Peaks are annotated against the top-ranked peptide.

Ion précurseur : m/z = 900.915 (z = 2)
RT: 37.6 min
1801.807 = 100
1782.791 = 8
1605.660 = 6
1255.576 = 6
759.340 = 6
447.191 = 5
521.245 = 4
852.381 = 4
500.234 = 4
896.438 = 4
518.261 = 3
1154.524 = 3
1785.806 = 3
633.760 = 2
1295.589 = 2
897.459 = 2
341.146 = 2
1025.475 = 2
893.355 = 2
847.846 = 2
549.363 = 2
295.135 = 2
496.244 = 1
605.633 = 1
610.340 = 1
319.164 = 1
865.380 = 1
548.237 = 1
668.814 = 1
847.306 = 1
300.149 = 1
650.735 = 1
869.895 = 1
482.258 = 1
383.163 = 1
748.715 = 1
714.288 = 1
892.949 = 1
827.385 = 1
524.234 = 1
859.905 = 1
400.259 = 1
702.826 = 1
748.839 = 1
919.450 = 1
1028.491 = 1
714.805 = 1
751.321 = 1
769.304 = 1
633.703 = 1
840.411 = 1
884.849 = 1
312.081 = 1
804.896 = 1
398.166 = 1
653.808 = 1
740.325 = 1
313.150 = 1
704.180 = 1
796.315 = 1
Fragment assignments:
* 496.244 = y4
* 896.438 = y8
* 1025.475 = y9
* 1154.524 = y10
* 1255.576 = y11
* 447.191 = b4
* 668.814 = y12-H2O++
* 482.258 = b5-CH4SO
Possible peptides: {"VEAM(ox)VTEEGTEITM(ox)TK": "probable"}
Modified residues: oxidation on M4 and oxidation on M14; Chemical formula: C73H125N17O31S2; Explained intensity: 11%; Bonds covered: 6 of 15; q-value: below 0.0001; Observed mass: 1799.815 Da

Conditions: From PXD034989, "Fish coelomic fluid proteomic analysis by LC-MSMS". The proteins had been digested by trypsin. The instrument in this experiment was timsTOF Pro.